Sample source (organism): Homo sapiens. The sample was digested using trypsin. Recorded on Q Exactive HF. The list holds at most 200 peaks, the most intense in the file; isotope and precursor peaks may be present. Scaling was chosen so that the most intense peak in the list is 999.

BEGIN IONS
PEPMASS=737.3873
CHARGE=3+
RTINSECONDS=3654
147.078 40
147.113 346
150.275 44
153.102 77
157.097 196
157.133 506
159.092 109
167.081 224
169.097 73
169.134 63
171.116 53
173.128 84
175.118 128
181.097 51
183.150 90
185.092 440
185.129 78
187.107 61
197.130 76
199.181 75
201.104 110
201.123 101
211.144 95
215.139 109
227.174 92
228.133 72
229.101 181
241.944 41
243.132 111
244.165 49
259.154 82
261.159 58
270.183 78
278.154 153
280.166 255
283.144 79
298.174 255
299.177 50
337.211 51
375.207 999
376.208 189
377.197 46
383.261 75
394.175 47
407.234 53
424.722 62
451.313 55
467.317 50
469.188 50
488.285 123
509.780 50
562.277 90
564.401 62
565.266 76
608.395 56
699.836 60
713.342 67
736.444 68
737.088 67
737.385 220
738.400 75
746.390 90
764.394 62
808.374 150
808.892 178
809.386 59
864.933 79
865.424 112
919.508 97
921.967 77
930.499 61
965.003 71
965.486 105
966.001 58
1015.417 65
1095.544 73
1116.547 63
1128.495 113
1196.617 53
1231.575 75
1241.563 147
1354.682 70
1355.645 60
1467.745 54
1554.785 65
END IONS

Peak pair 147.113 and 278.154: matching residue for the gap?
The spacing of 131.041 matches methionine (M), whose residue mass is 131.040.

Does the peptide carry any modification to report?
Yes (carbamidomethylation on C13).

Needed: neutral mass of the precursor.
2209.140 Da, calculated as (m/z − 1.00728) × 3.

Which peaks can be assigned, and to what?
147.113 → y1+ +K
278.154 → y2+ +M
375.207 → y3+ +P
488.285 → y4+ +L
965.486 → y8+
1231.575 → y10+ +HE
808.374 → y14++
864.933 → y15++ +I
965.003 → y17++ +SI
185.129 → b2+ +AI
157.133 → a2+
737.385 → p+++
270.183 → IGV internal
280.166 → IPS-H2O internal
298.174 → IPS internal
299.177 → IPS internal iso1
376.208 → y3+ iso1

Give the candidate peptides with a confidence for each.
AIPSIIGVNNHEC(+57.02)GFLLPMK (0.99)

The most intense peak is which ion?
m/z 375.207 corresponds to y3+, i.e. the last 3 residues (PMK), charge 1+.